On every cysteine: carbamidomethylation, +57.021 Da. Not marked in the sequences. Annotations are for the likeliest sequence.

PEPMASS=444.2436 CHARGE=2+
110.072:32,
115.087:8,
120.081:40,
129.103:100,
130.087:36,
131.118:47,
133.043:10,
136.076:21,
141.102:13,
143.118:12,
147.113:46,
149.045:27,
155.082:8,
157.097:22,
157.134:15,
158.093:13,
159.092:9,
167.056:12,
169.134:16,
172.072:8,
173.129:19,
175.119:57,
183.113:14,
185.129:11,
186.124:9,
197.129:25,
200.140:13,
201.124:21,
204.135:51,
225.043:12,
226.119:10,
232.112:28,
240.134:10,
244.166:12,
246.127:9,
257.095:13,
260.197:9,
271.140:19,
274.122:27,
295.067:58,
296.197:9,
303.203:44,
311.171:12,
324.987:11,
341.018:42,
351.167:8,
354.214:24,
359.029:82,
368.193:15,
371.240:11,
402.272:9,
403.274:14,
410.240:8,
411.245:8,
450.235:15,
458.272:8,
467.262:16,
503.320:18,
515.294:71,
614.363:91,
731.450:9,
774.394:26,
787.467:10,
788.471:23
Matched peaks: 175.119 y1, 371.240 y3, 458.272 y4, 515.294 y5, 614.363 y6, 774.394 y7, 274.122 b2, 158.093 y1-NH3, 354.214 y3-NH3, 246.127 a2, 133.043 imm C(cam)
Peptide: LCVGSPVR (99%)
Modifications: only the fixed ones
Precursor mass error: +3.6 ppm
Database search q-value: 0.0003
Source protein: E3 ubiquitin-protein ligase HUWE1 (Huwe1, Q7TMY8)
Position in protein: 1073-1080
Precursor neutral mass: 886.473 Da
Order taken from the database: P6-V7
Probable second peptide in the scan: VGNLTVVGK, 2+, precursor 443.77. Ions: 147.113 y1, 157.097 b2, 204.135 y2, 271.140 b3, 303.203 y3, 402.272 y4, 503.320 y5, 787.467 y8

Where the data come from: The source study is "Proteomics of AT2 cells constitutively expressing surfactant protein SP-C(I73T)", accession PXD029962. Organism(s): Mus musculus. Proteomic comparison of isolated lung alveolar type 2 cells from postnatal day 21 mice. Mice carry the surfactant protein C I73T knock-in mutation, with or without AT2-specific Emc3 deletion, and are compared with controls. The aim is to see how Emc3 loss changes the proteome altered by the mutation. Sample details: strain: C57BL/6J; material: isolated lung alveolar type 2 cells; genotype: Sftpc I73T knock-in with Emc3 deletion in AT2 cells (I73T/CreERT;Emc3 flox/flox). Protein digestion was performed with trypsin. The mass spectrometer used was Q Exactive HF, with HCD as the fragmentation method.